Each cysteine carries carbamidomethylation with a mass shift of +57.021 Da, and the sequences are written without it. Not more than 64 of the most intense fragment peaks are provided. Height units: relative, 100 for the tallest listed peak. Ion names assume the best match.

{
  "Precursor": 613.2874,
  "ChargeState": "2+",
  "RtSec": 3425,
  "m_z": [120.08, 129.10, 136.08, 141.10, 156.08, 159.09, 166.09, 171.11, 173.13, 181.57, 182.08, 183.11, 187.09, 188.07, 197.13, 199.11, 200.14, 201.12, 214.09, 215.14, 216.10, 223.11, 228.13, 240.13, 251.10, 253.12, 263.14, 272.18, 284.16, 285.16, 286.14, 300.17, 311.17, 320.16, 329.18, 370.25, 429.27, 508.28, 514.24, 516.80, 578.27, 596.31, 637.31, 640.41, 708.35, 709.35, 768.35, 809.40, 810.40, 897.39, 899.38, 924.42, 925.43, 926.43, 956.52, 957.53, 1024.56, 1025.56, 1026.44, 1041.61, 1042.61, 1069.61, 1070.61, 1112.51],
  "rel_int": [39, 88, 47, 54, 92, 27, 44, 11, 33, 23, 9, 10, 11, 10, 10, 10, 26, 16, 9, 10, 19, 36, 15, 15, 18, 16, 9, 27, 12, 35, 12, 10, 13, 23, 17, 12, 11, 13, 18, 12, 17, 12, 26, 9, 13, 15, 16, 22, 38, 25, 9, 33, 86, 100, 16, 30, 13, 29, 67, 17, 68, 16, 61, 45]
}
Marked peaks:
  1026.44 y7
  120.08 Imm-F
  159.09 Imm-W
  637.31 y4
  200.14 b2
  897.39 y6
  329.18 b3
  768.35 y5
  311.17 b3-H2O
  187.09 y1-H2O
  183.11 b2-NH3
Likeliest peptide: AKEEMERFW 0.98
Modifications: none | Molecular formula: C55H80N14O16S | Monoisotopic mass: 1224.5597 Da | Precursor mass error: +0.4 ppm | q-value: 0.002 | Protein: Succinate dehydrogenase cytochrome b560 subunit, mitochondrial (SDHC, Q99643) | Protein positions: 34-42 | Measured neutral mass: 1224.560 Da | Residues whose order the peaks leave open: A1-K2, E6-W9

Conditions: The biological source of the sample is Homo sapiens. Protease: chymotrypsin. Instrument used: Orbitrap Eclipse. Fragmentation used: HCD.